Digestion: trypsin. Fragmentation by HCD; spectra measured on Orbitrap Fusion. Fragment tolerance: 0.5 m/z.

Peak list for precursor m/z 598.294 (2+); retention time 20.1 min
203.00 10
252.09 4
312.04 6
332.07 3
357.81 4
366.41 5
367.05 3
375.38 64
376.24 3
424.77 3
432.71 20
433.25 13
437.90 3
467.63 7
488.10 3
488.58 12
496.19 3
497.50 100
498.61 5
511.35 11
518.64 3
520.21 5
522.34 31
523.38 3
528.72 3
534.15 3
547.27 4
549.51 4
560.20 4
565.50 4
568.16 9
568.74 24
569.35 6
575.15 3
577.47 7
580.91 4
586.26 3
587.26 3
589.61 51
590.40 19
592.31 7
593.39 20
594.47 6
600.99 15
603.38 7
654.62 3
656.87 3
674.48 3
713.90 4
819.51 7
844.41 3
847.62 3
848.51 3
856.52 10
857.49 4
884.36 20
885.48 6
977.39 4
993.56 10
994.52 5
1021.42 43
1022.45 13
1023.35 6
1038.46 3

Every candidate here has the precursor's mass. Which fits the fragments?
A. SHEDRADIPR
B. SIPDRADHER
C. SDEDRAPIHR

Answer: C

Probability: 99%
Labelled peaks:
203.00 b2
332.07 b3
375.38 y6^2
432.71 y7^2
497.50 y8^2
511.35 b9^2
522.34 y4
523.38 y4 isotope
586.26 b5-NH3
589.61 precursor-H2O^2
593.39 y5
594.47 y5 isotope
603.38 b5
674.48 b6
856.52 a8
884.36 b8
885.48 b8 isotope
993.56 y8
994.52 y8 isotope
1021.42 b9
1022.45 b9 isotope